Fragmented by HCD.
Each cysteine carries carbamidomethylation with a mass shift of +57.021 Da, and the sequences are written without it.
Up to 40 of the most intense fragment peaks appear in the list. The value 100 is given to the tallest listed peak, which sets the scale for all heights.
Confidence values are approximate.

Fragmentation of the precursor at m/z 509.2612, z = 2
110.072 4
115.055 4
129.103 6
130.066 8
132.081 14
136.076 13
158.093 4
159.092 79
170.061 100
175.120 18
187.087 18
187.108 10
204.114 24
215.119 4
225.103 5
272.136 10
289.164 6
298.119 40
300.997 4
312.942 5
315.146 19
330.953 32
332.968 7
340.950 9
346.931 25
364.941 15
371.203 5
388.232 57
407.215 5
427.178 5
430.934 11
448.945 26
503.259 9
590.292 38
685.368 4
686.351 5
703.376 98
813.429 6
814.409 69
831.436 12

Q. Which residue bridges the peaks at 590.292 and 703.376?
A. The step is 113.084; leucine or isoleucine (L/I) has residue mass 113.084 and matches it.

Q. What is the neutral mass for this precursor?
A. M = (m/z − 1.00728) × 2 = 1016.508 Da.

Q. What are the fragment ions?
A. {"y1 +R": 175.12, "y2 +N": 289.16, "y3 +V": 388.23, "y4 +D": 503.26, "y5 +S": 590.29, "y6 +L": 703.38, "y7 +Q": 831.44, "b2 +WQ": 315.15, "y1-NH3": 158.09, "y2-NH3": 272.14, "y3-NH3": 371.20, "y6-H2O": 685.37, "y6-NH3": 686.35, "y7-H2O": 813.43, "y7-NH3": 814.41, "y7-H2O++": 407.22, "b2-NH3": 298.12, "imm(W)": 159.09}

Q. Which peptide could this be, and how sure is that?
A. WQLSDVNR (high)

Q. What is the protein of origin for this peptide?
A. Phosphatidylinositol-3-phosphate phosphatase MTMR7 (MTMR7, Q9Y216), residues 146 to 153.

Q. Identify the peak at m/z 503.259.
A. Assignment for m/z 503.259: y4, i.e. the last 4 residues (DVNR), charge 1+.

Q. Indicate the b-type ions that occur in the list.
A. b2.